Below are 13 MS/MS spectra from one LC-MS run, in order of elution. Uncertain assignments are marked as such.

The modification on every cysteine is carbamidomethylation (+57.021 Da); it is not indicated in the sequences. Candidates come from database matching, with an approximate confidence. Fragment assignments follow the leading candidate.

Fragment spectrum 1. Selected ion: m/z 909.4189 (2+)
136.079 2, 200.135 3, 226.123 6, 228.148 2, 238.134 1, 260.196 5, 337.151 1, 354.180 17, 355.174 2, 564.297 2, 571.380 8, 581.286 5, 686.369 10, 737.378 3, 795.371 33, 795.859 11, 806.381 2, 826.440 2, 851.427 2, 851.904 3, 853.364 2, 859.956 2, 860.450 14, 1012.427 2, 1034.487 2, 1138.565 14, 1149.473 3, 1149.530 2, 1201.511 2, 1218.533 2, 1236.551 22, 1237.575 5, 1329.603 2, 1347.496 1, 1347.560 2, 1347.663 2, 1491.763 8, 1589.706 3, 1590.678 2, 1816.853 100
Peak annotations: no ion series assigned
What it could be: no confident match

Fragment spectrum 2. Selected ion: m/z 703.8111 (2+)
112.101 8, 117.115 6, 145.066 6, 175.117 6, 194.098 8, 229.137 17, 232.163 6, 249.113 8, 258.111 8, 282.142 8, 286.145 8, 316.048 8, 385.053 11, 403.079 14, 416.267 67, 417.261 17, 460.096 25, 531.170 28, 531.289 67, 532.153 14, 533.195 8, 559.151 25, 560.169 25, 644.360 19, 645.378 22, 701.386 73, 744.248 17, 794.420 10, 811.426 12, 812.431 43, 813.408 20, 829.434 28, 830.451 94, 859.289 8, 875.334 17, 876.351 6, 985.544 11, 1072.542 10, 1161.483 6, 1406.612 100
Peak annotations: no ion series assigned
What it could be: unidentified

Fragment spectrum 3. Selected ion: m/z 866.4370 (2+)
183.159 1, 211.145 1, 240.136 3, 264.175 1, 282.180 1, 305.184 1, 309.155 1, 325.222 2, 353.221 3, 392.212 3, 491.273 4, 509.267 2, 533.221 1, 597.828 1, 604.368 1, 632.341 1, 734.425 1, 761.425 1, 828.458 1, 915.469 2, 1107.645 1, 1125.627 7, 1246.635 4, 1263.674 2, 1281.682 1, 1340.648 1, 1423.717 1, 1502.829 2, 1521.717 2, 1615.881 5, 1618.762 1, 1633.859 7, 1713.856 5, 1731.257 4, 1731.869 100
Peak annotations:
305.184	y3 +SAK
392.212	y4 +S
491.273	y5 +V
604.368	y6 +L
828.458	y8 +SH
1125.627	y11 +PLS
1521.717	y15
1618.762	y16 +P
211.145	b2 +LP
282.180	b3 +A
353.221	b4 +A
1340.648	b13
597.828	y12-H3PO4^2
1281.682	y13-H3PO4
264.175	b3-H2O
509.267	b6-H3PO4
325.222	a4
1731.869	prec
What it could be:
1) LPAASS[+79.9663]PLSSHLVSSAK 98%
PTMs: phosphorylation on S6; Chemical formula: C72H123N20O27P; Theoretical neutral mass: 1730.8604 Da; Precursor mass error: -0.6 ppm

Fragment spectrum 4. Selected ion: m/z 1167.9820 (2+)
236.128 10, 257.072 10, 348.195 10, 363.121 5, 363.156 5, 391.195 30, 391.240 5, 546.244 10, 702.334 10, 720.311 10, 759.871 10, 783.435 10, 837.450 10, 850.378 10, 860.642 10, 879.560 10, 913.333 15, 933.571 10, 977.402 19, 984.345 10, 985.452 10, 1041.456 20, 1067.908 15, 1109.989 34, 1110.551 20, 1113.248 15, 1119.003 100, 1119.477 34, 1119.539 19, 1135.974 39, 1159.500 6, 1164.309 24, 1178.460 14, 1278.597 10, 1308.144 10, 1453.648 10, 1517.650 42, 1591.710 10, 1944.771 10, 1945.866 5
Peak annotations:
391.195	y3 +SER
1517.650	y13
1067.908	y18^2
348.195	b3 +TVF
1944.771	b17
720.311	b7-H3PO4
1119.003	prec-H3PO4^2
What it could be:
1) TVFSESS[+79.9663]PELHGAPM[+15.9949]YDSER 45%
2) TVFS[+79.9663]ESSPELHGAPM[+15.9949]YDSER 5%

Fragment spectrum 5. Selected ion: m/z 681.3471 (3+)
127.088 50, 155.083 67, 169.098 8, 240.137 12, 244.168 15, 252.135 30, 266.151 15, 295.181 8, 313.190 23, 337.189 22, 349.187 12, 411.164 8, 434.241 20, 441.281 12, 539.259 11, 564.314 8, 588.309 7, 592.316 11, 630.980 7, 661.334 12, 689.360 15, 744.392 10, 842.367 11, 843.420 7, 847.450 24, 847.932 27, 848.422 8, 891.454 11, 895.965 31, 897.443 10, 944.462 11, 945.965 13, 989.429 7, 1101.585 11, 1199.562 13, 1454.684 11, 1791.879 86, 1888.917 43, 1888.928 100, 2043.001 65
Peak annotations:
169.098	b2 +AP
240.137	b3 +A
337.189	b4 +P
592.316	b7 +SPA
689.360	b8 +P
564.314	a7
What it could be:
1) APAPSPAPAPALNPSTSPADGR 45%

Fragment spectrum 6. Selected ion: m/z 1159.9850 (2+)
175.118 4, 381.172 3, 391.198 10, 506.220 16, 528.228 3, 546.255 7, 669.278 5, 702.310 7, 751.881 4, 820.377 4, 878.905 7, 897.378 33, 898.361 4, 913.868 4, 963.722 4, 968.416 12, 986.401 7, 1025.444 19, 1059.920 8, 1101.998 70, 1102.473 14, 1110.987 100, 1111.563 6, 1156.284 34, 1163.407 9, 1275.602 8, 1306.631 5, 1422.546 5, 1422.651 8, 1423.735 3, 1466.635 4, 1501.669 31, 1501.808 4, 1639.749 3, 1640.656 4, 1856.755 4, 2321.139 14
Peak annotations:
175.118	y1 +R
391.198	y3 +SE
506.220	y4 +D
669.278	y5 +Y
897.378	y7 +PM
968.416	y8 +A
1025.444	y9 +G
1275.602	y11 +LH
1501.669	y13 +PE
986.401	y17^2
1059.920	y18^2 +F
546.255	b5-H2O
898.361	b16-H2O^2
1110.987	prec-H3PO4^2
What it could be:
1) TVFSESS[+79.9663]PELHGAPMYDSER 55%
2) TVFS[+79.9663]ESSPELHGAPMYDSER 25%
3) TVFSES[+79.9663]SPELHGAPMYDSER 15%

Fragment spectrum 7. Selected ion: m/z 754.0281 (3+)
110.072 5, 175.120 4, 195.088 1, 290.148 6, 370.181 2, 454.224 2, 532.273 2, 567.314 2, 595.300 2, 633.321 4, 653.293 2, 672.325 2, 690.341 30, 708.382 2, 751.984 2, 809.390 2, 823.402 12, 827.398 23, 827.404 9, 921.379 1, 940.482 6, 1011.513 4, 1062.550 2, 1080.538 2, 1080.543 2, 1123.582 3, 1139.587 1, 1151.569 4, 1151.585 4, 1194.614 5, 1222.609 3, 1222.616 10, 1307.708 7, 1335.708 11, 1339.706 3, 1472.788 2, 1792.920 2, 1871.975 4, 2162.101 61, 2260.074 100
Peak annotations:
175.120	y1 +R
290.148	y2 +D
532.273	y4 +LE
633.321	y5 +T
690.341	y6 +G
827.398	y7 +H
940.482	y8 +I
1011.513	y9 +A
1139.587	y11 +GA
1339.706	y13 +LS
1792.920	y17
921.379	b8
672.325	y6-H2O
809.390	y7-H2O
370.181	b4-H3PO4
595.300	b6-H3PO4
708.382	b7-H3PO4
823.402	b8-H3PO4
1080.543	b11-H3PO4
1151.585	b12-H3PO4
1222.616	b13-H3PO4
1335.708	b14-H3PO4
1472.788	b15-H3PO4
2260.074	prec
195.088	int(HG)
567.314	int(PQLDL)
110.072	immonium H
What it could be:
1) S[+79.9663]GSRPQLDLSGAAIHGTLEDR 60%
2) SGS[+79.9663]RPQLDLSGAAIHGTLEDR 35%

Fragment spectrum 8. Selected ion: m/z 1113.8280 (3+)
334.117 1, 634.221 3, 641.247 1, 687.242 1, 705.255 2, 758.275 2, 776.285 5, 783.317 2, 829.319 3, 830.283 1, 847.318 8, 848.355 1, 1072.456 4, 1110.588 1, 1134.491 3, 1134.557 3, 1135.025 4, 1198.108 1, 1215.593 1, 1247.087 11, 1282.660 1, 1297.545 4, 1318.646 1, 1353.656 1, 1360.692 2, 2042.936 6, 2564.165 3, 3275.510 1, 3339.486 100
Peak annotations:
1360.692	y12
2042.936	y18
1247.087	y23^2
2564.165	y24 +A
1353.656	y26^2 +AA
634.221	b6
705.255	b7 +A
776.285	b8 +A
847.318	b9 +A
1072.456	b11 +PQ
1297.545	b14 +PGA
1198.108	y23-H3PO4^2
687.242	b7-H2O
758.275	b8-H2O
829.319	b9-H2O
830.283	b9-NH3
3339.486	prec
What it could be:
1) AM[+15.9949]DGQDAAAPQPGAPPHPSS[+79.9663]PLTQQAM[+15.9949]ELEGK 45%
2) AM[+15.9949]DGQDAAAPQPGAPPHPS[+79.9663]SPLTQQAM[+15.9949]ELEGK 10%

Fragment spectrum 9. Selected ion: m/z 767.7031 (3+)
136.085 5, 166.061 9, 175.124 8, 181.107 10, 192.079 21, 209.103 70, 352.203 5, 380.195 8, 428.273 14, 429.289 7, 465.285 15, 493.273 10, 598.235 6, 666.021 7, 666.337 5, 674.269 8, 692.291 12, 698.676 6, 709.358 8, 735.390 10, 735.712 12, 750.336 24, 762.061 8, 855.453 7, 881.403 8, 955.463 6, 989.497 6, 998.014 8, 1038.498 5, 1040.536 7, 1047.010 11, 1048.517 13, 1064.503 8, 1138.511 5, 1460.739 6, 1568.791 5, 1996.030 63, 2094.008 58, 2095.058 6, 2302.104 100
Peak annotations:
428.273	y3 +PRR
881.403	y7
1138.511	y9 +WA
1047.010	y19^2
209.103	b2 +AH
1064.503	b11
1040.536	y9-H3PO4
998.014	y19-H3PO4^2
1038.498	y19-NH3^2
666.337	b13-H2O^2
181.107	a2
380.195	int(PGGPA)
493.273	int(PGGPAL)
What it could be:
1) AHPGGPALSEFVWATGNT[+79.9663]PRR 80%
2) AHPGGPALSEFVWAT[+79.9663]GNTPRR 10%

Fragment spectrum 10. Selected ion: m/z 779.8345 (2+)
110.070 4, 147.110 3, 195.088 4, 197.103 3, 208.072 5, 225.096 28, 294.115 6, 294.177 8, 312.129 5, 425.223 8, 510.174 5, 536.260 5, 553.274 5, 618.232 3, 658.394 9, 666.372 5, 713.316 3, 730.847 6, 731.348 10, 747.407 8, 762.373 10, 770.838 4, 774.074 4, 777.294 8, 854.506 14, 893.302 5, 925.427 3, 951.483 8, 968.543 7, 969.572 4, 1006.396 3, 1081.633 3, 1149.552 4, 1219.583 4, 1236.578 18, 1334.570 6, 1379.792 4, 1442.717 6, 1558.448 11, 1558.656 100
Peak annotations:
294.177	y2 +FK
425.223	y3 +M
553.274	y4 +Q
666.372	y5 +L
951.483	y8 +GDL
1334.570	y11 +SS[+79.9663]E
225.096	b2 +SH
312.129	b3 +S
893.302	b8
1006.396	b9 +L
536.260	y4-NH3
1149.552	y10-H3PO4
1236.578	y11-H3PO4
294.115	b3-H2O
197.103	a2
730.847	prec-H3PO4^2
770.838	prec-H2O^2
1558.656	prec
110.070	immonium H
731.348	prec-H3PO4^2 isotope
What it could be:
1) SHSS[+79.9663]EGDLLQMFK 95%
PTMs: phosphorylation on S4; Chemical formula: C63H100N17O25PS; Theoretical neutral mass: 1557.6535 Da; Precursor mass error: +0.6 ppm

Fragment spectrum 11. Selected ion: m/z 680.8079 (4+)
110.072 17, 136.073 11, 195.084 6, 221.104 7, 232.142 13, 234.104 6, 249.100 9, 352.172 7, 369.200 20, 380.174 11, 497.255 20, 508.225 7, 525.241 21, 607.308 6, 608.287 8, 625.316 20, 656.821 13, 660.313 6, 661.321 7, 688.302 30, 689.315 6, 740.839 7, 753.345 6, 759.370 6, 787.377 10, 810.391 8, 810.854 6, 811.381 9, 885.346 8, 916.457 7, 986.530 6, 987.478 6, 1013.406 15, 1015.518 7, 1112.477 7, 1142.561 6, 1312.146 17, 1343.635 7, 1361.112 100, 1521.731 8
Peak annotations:
232.142	y2 +GR
369.200	y3 +H
497.255	y4 +Q
625.316	y5 +Q
810.391	y7 +GQ
1343.635	y13
740.839	y14^2 +H
885.346	b7
1013.406	b8 +Q
1112.477	b9 +V
352.172	y3-NH3
608.287	y5-NH3
525.241	b5-H3PO4
688.302	b6-H3PO4
787.377	b7-H3PO4
1142.561	b10-H3PO4
1521.731	b14-H3PO4
110.072	immonium H
136.073	immonium Y
What it could be:
1) [+42.0106]-AERGS[+79.9663]YVQVQHGGQYGAGQQQHGR 99%
PTMs: acetylation on the N-terminus and phosphorylation on S5; Chemical formula: C110H167N40O40P; Theoretical neutral mass: 2719.2001 Da; Precursor mass error: +0.9 ppm

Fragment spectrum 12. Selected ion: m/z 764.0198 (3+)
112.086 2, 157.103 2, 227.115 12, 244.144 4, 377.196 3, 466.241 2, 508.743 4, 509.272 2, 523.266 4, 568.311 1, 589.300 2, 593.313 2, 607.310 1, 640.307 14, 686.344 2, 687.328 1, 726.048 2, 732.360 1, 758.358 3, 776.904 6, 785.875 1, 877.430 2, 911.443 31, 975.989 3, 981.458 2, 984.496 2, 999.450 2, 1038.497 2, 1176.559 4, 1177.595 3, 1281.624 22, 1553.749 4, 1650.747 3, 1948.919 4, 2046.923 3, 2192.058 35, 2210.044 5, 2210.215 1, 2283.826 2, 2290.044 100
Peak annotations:
466.241	y4
523.266	y5 +G
911.443	y8 +PQY
1650.747	y14
2046.923	y18
244.144	b2 +SR
640.307	b6
508.743	b9^2 +YGR
377.196	y3-H2O
776.904	y14-H3PO4^2
1948.919	y18-H3PO4
227.115	b2-NH3
1281.624	b12-H3PO4
758.358	prec-NH3^3
2290.044	prec
112.086	immonium R-NH3
What it could be:
1) SRPSPDYGRPVS[+79.9663]PQYGAYGR 90%
PTMs: phosphorylation on S12; Chemical formula: C97H145N30O33P; Theoretical neutral mass: 2289.0328 Da; Precursor mass error: +2.1 ppm

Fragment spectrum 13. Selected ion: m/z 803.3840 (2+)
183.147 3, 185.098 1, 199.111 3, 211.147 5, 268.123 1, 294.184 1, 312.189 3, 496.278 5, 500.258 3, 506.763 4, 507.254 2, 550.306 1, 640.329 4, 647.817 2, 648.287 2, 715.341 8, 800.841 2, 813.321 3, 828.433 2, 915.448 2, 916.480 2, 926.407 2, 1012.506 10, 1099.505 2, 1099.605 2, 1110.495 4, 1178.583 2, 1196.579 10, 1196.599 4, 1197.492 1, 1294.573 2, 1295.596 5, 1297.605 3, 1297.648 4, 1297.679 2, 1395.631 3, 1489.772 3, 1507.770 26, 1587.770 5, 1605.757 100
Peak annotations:
813.321	y6
926.407	y7 +L
1110.495	y9 +PS
1294.573	y11 +PS
1395.631	y12 +T
211.147	b2 +LP
312.189	b3 +T
496.278	b5 +PS
500.258	y4-H3PO4
715.341	y6-H3PO4
828.433	y7-H3PO4
915.448	y8-H3PO4
1012.506	y9-H3PO4
506.763	y9-H3PO4^2
1196.599	y11-H3PO4
1297.648	y12-H3PO4
294.184	b3-H2O
183.147	a2
1605.757	prec
What it could be:
1) LPTPSPSLSQQQS[+79.9663]R 90%
2) LPTPSPSLS[+79.9663]QQQSR 10%
PTMs: phosphorylation on S13; Chemical formula: C64H109N20O26P; Theoretical neutral mass: 1604.7560 Da; Precursor mass error: -1.6 ppm

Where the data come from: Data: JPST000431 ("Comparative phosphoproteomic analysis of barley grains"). Conditions of this sample: organism: Hordeum vulgare; material: seed embryo; extract: phosphopeptide enrichment (HAMMOC). Proteins were cut into peptides with trypsin. Measured on TripleTOF 5600.